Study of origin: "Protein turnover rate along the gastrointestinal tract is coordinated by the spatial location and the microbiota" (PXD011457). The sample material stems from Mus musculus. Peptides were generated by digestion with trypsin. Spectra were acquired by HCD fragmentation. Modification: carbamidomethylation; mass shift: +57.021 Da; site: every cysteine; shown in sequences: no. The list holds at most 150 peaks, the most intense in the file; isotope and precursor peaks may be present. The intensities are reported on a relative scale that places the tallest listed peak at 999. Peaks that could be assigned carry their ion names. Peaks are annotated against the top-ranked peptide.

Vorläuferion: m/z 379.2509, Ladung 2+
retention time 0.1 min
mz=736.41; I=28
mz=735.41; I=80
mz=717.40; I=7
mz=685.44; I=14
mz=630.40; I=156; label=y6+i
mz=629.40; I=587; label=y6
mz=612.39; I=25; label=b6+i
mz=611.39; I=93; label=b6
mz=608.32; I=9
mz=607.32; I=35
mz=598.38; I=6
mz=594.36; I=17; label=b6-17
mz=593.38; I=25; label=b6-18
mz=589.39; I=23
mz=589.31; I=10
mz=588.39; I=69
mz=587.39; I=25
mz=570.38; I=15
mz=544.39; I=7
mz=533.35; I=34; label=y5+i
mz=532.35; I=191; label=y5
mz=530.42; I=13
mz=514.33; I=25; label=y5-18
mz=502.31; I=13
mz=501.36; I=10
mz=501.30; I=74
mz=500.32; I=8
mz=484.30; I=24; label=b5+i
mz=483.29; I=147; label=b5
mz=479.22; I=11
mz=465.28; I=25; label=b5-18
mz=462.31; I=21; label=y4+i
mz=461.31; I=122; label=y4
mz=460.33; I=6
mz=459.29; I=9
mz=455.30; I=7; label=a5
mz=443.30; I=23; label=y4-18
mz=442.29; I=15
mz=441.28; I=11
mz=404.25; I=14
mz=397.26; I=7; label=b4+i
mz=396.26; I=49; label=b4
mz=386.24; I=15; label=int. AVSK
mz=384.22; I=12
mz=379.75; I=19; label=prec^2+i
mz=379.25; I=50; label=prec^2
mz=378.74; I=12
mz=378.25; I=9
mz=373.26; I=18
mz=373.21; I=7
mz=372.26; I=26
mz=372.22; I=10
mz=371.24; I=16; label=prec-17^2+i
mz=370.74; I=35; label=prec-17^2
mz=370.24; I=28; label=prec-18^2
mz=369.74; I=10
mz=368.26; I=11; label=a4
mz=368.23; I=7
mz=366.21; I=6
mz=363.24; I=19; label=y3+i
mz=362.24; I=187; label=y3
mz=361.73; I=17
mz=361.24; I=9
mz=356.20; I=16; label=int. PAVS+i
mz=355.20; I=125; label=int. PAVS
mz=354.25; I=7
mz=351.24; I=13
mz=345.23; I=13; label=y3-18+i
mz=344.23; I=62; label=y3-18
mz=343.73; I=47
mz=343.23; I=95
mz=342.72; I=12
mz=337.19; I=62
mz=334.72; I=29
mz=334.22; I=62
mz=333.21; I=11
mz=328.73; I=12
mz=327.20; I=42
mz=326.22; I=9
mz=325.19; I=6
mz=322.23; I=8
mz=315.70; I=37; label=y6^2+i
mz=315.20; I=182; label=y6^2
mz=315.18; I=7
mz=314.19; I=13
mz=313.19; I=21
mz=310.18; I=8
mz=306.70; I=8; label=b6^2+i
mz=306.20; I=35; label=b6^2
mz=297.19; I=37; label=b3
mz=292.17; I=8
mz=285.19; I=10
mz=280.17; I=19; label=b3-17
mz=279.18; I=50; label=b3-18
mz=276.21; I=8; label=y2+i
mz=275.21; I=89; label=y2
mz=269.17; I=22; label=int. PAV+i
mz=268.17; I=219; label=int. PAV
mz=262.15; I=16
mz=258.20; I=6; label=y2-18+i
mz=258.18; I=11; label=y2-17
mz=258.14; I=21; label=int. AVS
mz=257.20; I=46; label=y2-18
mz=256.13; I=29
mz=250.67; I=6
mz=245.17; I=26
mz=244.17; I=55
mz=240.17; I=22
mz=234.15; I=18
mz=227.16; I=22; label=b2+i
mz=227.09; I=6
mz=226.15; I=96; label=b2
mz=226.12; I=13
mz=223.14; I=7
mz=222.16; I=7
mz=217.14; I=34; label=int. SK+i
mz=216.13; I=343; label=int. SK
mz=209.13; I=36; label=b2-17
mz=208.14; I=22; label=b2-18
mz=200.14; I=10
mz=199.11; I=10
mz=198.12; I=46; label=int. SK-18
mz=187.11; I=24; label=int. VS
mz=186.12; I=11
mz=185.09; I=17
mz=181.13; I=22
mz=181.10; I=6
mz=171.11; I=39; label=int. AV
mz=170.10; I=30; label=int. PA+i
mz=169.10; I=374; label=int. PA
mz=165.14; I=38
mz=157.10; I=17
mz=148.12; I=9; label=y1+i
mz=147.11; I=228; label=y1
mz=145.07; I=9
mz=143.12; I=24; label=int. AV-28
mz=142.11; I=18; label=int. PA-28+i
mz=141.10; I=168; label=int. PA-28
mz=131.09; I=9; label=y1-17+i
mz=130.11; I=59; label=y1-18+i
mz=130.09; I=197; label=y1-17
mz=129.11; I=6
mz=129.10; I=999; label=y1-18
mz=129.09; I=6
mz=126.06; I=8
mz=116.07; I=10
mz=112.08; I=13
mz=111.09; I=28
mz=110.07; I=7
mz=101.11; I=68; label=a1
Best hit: KPAVSKK (99%)
Mods: none
Formula: C34H64N10O9
Matched intensity: 79%
Bonds covered: 6 of 6
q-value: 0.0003
Protein: Histone H1.1 (H1-1, P43275)
Species: Mus musculus
Neutral mass: 756.487 Da
Residues whose order the peaks leave open: none